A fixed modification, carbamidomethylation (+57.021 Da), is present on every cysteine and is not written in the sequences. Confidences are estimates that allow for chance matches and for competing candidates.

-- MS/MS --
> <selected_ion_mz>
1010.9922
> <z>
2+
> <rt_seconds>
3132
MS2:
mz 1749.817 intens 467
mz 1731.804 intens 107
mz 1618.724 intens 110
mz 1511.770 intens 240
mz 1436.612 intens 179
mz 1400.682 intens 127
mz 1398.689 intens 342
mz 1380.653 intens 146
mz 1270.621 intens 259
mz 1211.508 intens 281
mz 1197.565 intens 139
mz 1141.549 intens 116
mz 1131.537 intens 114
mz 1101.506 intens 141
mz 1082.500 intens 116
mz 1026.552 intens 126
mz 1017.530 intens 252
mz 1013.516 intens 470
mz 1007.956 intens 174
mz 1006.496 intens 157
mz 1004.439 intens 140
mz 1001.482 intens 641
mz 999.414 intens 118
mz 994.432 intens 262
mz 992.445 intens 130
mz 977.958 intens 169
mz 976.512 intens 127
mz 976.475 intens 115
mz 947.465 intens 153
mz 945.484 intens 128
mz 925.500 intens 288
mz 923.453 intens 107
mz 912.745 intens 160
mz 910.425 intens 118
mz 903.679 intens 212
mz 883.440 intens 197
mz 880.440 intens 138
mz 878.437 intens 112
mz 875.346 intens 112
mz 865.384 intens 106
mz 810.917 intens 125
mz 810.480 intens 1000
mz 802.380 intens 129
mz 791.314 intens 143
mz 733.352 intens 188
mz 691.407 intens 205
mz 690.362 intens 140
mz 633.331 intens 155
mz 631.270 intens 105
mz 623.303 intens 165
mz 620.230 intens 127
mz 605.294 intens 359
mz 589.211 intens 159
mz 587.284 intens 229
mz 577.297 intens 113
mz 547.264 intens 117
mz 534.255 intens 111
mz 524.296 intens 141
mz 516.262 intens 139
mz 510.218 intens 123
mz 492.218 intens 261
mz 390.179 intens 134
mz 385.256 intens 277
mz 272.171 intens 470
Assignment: SSSFTIQEDTDPQSLIPR, probability 99%
PTMs: none | Formula: C86H137N23O33 | Calculated mass: 2019.9749 Da | Share of listed intensity explained: 41% | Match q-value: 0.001 | Peptide ends: one end was not made by the enzyme | Stretches of unproven order: F4-T5, E8-D9, P12-Q13, S14-L15, P17-R18
Matched peaks: 810.480 (y7); 272.171 (y2); 1749.817 (b16); 605.294 (b6-H2O); 1398.689 (y12); 925.500 (y8); 1211.508 (b11); 385.256 (y3); 1270.621 (y11); 1511.770 (y13); 733.352 (b7-H2O); 1436.612 (b13); 623.303 (b6); 1380.653 (y12-H2O); 880.440 (y15++); 1026.552 (y9); 510.218 (b5); 1618.724 (b15-H2O); 1731.804 (b16-H2O)

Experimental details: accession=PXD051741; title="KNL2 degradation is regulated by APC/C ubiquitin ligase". Species sampled: Arabidopsis thaliana. Experimental condition: extract: IgG bead affinity purification, in-gel tryptic digest. Protease used: trypsin. Spectra were acquired on maXis.